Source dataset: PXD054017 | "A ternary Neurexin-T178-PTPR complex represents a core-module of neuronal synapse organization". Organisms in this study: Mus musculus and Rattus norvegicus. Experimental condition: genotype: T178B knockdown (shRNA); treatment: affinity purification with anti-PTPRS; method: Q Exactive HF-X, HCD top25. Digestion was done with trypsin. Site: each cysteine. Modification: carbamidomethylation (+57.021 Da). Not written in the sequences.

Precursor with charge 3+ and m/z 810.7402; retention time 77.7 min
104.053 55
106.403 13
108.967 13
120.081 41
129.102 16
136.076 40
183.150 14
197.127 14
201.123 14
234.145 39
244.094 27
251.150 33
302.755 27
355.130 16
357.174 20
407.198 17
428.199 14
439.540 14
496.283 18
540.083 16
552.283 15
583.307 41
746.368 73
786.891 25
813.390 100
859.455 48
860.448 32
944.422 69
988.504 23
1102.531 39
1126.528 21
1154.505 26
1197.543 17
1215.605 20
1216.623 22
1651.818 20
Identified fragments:
imm. M	104.053
imm. F	120.081
y1-H2O	129.102
imm. Y	136.076
internal LS	201.123
y2	234.145
internal NE	244.094
b2	251.150
internal LNE	357.174
b7²⁺	407.198
y4	496.283
b5	552.283
y5	583.307
y6	746.368
b7	813.390
y7	859.455
b8	944.422
y8	988.504
y9	1102.531
b10-H2O	1126.528
b11	1215.605
Putative IDs: {"LHATEFNMLSALNEIYSYVSK": "99%"}
Formula: C110H168N26O34S; Calculated mass: 2429.1937 Da; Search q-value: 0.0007; Residues whose order the peaks leave open: L1-H2, A3-E5, F6-N7, L9-A11, Y18-V19, S20-K21